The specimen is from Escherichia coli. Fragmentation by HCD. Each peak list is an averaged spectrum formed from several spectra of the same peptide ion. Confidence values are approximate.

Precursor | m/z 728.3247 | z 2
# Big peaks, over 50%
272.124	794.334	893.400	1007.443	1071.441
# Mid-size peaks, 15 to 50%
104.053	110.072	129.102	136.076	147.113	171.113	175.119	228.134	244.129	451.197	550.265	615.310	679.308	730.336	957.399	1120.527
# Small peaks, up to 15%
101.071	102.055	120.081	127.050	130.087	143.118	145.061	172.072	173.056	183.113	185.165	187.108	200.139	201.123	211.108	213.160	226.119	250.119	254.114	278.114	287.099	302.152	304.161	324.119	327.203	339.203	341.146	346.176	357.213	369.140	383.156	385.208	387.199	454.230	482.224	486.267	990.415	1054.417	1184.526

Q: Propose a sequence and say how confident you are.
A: GDVLNYDEVM(+15.99)ER
Confidence in the match: 99%

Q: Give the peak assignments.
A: 102.055: immonium E; 104.053: immonium M; 136.076: immonium Y; 145.061: a2; 173.056: b2; 175.119: y1; 185.165: int VL-CO; 200.139: int LN-CO; 213.160: int VL; 228.134: int LN; 244.129: a3; 250.119: int NY-CO; 254.114: b3-H2O; 272.124: b3; 278.114: int NY; 304.161: y2; 327.203: int VLN; 357.213: a4; 385.208: b4; 387.199: y3-CH4SO; 451.197: y3; 482.224: b5-NH3; 486.267: y4-CH4SO; 550.265: y4; 615.310: y5-CH4SO; 679.308: y5; 730.336: y6-CH4SO; 794.334: y6; 893.400: y7-CH4SO; 957.399: y7; 1007.443: y8-CH4SO; 1054.417: y8-NH3; 1071.441: y8; 1120.527: y9-CH4SO; 1184.526: y9

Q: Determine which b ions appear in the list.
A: b2, b3 and b4.

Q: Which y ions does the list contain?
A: y1, y2, y3, y4, y5, y6, y7, y8 and y9.

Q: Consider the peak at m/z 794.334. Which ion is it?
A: The signal at m/z 794.334 corresponds to y6, namely the last 6 residues (DEVMER), charge 1+.

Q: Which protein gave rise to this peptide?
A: Formate acetyltransferase 1 (pflB, P09373), residues 468 to 479.